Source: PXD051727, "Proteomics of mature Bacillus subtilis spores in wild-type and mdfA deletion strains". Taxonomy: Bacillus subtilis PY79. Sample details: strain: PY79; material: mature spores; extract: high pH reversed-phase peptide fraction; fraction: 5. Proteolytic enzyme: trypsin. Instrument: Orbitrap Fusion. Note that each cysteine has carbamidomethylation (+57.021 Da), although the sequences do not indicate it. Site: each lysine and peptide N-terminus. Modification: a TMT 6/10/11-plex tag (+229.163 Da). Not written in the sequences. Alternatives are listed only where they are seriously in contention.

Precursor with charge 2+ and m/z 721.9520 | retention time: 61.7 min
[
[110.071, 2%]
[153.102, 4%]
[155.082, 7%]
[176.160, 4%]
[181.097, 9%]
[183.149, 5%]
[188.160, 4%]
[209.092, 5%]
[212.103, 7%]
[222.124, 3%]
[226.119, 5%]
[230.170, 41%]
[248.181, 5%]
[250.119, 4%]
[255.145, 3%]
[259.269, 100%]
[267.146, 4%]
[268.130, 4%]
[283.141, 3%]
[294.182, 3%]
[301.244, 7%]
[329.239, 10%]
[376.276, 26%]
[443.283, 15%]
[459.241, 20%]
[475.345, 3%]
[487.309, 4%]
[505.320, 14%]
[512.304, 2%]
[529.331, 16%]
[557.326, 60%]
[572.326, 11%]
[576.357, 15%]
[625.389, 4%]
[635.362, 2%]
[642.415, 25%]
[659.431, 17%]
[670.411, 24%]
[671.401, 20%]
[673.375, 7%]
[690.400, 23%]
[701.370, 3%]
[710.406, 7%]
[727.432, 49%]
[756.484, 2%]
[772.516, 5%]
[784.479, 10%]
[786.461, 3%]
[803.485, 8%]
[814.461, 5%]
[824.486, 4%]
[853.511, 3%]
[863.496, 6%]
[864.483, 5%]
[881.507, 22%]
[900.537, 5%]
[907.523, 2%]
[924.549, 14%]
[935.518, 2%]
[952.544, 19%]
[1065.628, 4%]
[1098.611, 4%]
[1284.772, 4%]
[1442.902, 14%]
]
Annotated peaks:
376.28: y1
475.35: y2
659.43: y4
772.52: y5
459.24: b3
572.33: b4
671.40: b5
784.48: b6
756.48: a6
1442.90: precursor
230.17: tag ion
Peptide matches:
#1 GGDIVLPSVK (90%)
Mass error: -1.1 ppm
From protein: Probable flavodoxin 2 (ykuP, O34589)
Position in protein: 114-123
Species: Bacillus subtilis
Stretches of unproven order: G1-D3, P7-S8